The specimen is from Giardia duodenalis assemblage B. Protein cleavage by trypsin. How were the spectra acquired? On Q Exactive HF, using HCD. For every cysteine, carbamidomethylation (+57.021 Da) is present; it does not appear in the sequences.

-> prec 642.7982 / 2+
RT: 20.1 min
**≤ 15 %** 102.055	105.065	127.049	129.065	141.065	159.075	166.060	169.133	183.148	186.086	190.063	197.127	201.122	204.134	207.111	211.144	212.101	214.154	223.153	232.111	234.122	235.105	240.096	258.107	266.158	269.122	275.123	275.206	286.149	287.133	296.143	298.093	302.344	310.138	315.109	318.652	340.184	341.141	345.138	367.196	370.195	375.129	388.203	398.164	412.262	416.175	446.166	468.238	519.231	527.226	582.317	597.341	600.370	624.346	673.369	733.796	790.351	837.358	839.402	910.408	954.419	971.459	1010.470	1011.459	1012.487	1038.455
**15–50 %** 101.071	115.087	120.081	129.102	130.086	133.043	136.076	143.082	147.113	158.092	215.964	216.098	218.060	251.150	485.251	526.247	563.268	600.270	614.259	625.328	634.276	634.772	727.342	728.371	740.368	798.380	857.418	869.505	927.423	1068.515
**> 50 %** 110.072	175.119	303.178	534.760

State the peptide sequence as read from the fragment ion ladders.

With a charge of 2+, the precursor at m/z 642.7982 amounts to 1283.582 Da as a neutral molecule.

Stepping through the y ions from the C-terminus, beginning from water plus a proton (19.018):
y1 147.113: +128.095 = K
y2 204.134: +57.021 = G
y3 367.196: +163.062 = Y
y4 527.226: +160.030 = C(+57.02)
y5 614.259: +87.033 = S
y6 727.342: +113.083 = L/I
y7 798.380: +71.038 = A
y8 927.423: +129.043 = E
Subtract the last y ion from the whole peptide (MH+): 357.17 = a gap, left open

These singly charged ions give only part of the sequence: [357.17]EALSCYGK. Any L could be I.

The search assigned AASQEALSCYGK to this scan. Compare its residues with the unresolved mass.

AASQ accounts for the 357.17 gap (calc. 357.165).
Whole peptide: calculated 1283.582 Da, measured 1283.582.

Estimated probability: 0.99
Peak identities:
129.102: y1-H2O
133.043: C(cam) immonium
927.423: y8
798.380: y7
614.259: y5
136.076: Y immonium
115.087: a2
634.276: parent-NH3++
727.342: y6
143.082: b2
147.113: y1
101.071: Q immonium
130.086: y1-NH3
367.196: y3
204.134: y2
102.055: E immonium
212.101: b3-H2O
287.133: int. ASQ
527.226: y4
269.122: int. ASQ-H2O
345.138: int. SQE
1038.455: y9-NH3
341.141: b4-NH3
416.175: int. ASQE
Likely co-fragmented peptide: CGPNEKDYFR/2 at m/z 643.28, with y1 175.119, b2 218.060, b3 315.109, y3 485.251, y5 728.371, y6 857.418, y7 971.459, y8 1068.515